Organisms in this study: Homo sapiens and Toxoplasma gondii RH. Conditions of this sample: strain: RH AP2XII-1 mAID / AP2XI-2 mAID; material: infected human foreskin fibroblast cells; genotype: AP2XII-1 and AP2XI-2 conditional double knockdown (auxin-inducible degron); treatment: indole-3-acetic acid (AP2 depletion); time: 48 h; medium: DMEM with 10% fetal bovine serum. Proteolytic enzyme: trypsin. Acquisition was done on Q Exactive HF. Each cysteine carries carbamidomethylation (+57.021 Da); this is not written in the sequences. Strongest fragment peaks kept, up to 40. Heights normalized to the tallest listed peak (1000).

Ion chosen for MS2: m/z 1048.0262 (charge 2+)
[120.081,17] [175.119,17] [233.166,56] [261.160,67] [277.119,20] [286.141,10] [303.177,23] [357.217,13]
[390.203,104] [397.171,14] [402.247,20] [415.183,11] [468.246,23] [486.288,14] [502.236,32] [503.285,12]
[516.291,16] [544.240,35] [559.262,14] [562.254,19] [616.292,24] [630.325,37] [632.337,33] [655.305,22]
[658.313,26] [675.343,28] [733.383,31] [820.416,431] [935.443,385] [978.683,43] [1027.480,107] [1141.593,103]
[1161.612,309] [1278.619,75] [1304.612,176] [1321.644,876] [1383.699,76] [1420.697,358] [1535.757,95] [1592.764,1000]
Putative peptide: LFEIGDVCLLDSTTEVGAR (secure, 99%)
Error: +3.6 ppm
Explained intensity: 76%
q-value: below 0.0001
Taxon: Toxoplasma gondii
Peak identities:
[120.081,17][immonium F] [175.119,17][y1] [233.166,56][a2] [261.160,67][b2] [277.119,20][int FE] [286.141,10][int IGD] [303.177,23][y3] [357.217,13][n/a]
[390.203,104][b3] [397.171,14][n/a] [402.247,20][y4] [415.183,11][int EIGD] [468.246,23][n/a] [486.288,14][n/a] [502.236,32][int CLLD] [503.285,12][b4]
[516.291,16][n/a] [544.240,35][n/a] [559.262,14][n/a] [562.254,19][n/a] [616.292,24][n/a] [630.325,37][n/a] [632.337,33][y6] [655.305,22][n/a]
[658.313,26][n/a] [675.343,28][n/a] [733.383,31][y7] [820.416,431][y8] [935.443,385][y9] [978.683,43][n/a] [1027.480,107][n/a] [1141.593,103][n/a]
[1161.612,309][y11] [1278.619,75][n/a] [1304.612,176][y12-NH3] [1321.644,876][y12] [1383.699,76][n/a] [1420.697,358][n/a] [1535.757,95][n/a] [1592.764,1000][y15]